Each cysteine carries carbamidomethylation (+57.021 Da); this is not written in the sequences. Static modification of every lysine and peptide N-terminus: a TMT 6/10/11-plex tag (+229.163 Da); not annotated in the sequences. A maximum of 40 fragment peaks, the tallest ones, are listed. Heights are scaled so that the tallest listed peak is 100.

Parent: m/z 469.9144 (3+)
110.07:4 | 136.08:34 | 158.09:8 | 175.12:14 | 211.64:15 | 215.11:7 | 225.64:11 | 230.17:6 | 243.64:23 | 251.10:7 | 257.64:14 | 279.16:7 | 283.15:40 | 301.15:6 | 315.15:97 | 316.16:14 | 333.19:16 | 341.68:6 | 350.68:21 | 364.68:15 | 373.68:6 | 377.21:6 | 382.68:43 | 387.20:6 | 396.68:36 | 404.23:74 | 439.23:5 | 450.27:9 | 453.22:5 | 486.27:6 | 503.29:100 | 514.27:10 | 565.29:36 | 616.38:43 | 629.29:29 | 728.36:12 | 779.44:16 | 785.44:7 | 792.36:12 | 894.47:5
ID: M(+15.99)HDYLVATGR
Posterior probability: 0.99
Other contenders: n/a
PTMs: oxidation on M1
Elemental formula: C58[13C]4H99N16[15N]O18S
Precursor error: +2.4 ppm
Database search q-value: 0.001
Observed mass: 1406.721 Da
What each peak is:
110.07  imm H
136.08  imm Y
158.09  y1-17
175.12  y1
215.11  y2-17
230.17  tag ion
243.64  y5-17^2
257.64  b2^2
315.15  b3^2
316.16  y3-17
333.19  y3
377.21  b1
387.20  y4-17
396.68  b4^2
404.23  y4
439.23  y8-17^2
450.27  b2-64
453.22  b5^2
486.27  a2
503.29  y5
514.27  b2
565.29  b3-64
616.38  y6
629.29  b3
728.36  b4-64
779.44  y7
792.36  b4
894.47  y8

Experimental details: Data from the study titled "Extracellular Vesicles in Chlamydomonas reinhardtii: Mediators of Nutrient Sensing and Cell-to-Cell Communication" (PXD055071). The sample was sourced from Chlamydomonas reinhardtii. Sample details: material: extracellular vesicles from culture medium. Proteolysis was carried out with trypsin. Which instrument and fragmentation? Orbitrap Fusion and HCD.